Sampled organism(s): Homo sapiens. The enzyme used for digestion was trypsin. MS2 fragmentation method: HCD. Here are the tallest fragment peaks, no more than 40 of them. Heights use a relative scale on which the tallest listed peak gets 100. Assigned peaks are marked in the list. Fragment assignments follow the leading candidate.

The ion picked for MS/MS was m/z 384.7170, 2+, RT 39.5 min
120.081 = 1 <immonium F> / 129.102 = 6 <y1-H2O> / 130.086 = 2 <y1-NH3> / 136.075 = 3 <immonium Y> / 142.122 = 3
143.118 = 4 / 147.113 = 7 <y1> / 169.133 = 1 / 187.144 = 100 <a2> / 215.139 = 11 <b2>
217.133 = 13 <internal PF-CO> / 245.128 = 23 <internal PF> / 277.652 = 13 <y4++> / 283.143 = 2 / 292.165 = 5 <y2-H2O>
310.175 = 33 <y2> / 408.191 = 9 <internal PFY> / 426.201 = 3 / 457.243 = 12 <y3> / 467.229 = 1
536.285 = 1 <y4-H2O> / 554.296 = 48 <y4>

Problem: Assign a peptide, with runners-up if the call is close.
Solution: TLPFYK (95%)

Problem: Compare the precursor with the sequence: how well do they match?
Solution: Calculated m/z 384.7182 implies an error of -3.0 ppm.